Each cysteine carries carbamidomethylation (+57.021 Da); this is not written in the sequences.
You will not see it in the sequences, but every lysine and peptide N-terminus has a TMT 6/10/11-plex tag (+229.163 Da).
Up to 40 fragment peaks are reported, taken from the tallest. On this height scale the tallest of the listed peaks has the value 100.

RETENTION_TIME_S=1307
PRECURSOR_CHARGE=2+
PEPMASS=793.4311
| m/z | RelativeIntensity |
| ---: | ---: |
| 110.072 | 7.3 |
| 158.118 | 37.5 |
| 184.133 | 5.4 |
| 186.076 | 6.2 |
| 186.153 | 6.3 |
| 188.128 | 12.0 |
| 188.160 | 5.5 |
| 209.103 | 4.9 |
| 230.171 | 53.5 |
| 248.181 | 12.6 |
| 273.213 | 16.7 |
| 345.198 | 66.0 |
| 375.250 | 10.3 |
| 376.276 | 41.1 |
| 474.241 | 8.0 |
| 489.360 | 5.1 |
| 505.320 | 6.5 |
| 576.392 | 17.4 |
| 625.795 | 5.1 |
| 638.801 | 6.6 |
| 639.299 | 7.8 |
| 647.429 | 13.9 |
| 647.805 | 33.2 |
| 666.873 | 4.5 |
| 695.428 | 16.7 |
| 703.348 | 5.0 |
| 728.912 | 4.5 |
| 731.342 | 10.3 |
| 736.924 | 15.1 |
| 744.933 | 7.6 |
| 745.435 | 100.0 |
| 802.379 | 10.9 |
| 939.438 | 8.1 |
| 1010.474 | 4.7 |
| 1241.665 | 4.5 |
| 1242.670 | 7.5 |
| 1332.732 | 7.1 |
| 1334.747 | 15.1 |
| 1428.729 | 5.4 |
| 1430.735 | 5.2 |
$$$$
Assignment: N(+0.98)EAGEAHASIK
Assignment confidence: 99%
Monoisotopic mass: 1584.8513 Da | Mass error: -2.3 ppm | Bond coverage: 8 of 10 | Protein: Myosin-binding protein C, slow-type (Mybpc1, A0A571BEN1) | Precursor neutral mass: 1584.848 Da | Order taken from the database: A3-E5
Ions assigned:
imm H 110.072
tag ion 230.171
b1 345.198
y1 376.276
b2 474.241
y2 489.360
y3 576.392
y4 647.429
a5 703.348
b5 731.342
b6 802.379
b7 939.438
b8 1010.474
y10 1241.665

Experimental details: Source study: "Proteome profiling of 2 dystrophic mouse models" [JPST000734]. Taxon: Mus musculus. Sample conditions: strain: C57BL/6 background; material: tibialis anterior muscle; health: mixed: healthy and Duchenne muscular dystrophy models; multiplexed genotypes: wild type, mdx, mdx52 (3 mice each); fraction: IEF fraction 49. The digestion used trypsin. Instrument: Q Exactive, HCD.